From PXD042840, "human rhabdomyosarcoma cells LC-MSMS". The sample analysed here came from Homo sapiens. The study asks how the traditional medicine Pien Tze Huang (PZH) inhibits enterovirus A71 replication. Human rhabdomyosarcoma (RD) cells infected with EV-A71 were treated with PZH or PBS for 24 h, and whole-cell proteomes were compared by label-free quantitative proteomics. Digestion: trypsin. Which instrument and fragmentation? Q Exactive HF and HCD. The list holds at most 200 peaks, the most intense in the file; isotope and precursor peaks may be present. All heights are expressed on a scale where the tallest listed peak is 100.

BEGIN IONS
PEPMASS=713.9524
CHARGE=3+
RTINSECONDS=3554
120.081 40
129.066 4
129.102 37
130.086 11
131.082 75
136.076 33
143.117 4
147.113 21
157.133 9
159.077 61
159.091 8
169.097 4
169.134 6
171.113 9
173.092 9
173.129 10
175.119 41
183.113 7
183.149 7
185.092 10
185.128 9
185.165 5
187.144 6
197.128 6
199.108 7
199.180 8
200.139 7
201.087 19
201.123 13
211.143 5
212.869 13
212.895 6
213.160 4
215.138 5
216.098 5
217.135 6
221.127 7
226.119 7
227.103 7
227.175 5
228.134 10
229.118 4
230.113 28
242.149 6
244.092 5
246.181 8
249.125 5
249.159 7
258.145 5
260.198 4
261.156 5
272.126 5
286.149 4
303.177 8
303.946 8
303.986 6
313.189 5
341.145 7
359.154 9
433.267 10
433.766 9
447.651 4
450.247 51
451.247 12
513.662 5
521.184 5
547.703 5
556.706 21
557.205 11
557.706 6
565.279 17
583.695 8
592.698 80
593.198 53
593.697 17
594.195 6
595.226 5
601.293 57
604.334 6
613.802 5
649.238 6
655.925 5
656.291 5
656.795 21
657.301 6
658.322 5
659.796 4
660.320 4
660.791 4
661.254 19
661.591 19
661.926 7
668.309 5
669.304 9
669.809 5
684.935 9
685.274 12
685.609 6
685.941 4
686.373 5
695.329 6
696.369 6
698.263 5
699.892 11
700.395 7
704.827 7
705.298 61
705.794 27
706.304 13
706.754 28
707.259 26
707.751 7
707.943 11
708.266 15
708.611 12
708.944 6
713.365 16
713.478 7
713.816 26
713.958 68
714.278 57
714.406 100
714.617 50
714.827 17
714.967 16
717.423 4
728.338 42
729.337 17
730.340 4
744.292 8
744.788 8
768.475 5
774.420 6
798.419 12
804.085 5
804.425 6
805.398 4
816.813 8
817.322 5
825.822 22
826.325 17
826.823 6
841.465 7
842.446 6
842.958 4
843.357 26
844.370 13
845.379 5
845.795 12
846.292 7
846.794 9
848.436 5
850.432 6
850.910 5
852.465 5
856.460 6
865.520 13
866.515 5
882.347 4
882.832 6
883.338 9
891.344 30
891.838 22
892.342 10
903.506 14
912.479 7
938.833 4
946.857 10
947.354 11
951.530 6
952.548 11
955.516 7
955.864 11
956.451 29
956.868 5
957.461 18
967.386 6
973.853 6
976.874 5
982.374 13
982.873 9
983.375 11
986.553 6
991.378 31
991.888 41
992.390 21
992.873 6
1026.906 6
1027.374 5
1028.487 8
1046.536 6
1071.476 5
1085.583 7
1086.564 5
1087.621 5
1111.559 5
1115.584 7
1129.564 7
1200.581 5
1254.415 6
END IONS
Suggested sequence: SAAEMYGSSFDLDYDFQR with a potassium ion in place of a proton (+37.956 Da); the site is not settled - very likely, 90%
Organism: Homo sapiens
Ion assignments: y1 at 175.12 | y2 at 303.18 | y3 at 450.25 | y4 at 565.28 | y5 at 728.34 | y6 at 843.36 | y7 at 956.45 | y12++ at 744.29 | y13++ at 825.82 | y14++ at 891.34 | y15++ at 955.86 | y16++ at 991.38 | y17++ at 1026.91 | y17+++ at 684.94 | b2 at 159.08 | b3 at 230.11 | b4 at 359.15 | y2-NH3 at 286.15 | y13-H2O++ at 816.81 | y14-H2O++ at 882.35 | y14-NH3++ at 882.83 | y15-H2O++ at 946.86 | y16-H2O++ at 982.37 | b4-H2O at 341.15 | a2 at 131.08 | p-H2O+++ at 707.94 | internal AE-CO at 173.09 | internal AE at 201.09 | internal LD-CO at 201.12 | internal LD at 229.12 | internal AAE at 272.13 | imm F at 120.08 | imm Y at 136.08 | y3 M+1 at 451.25 | y17+++ M+1 at 685.27 | y17+++ M+2 at 685.61 | y17+++ M+3 at 685.94 | y5 M+1 at 729.34 | y5 M+2 at 730.34 | y12++ M+1 at 744.79 | y13++ M+1 at 826.33 | y13++ M+2 at 826.82 | y14-NH3++ M+1 at 883.34 | y14++ M+1 at 891.84 | y14++ M+2 at 892.34 | y15-H2O++ M+1 at 947.35 | y7 M+1 at 957.46 | y16-H2O++ M+1 at 982.87 | y16-H2O++ M+2 at 983.38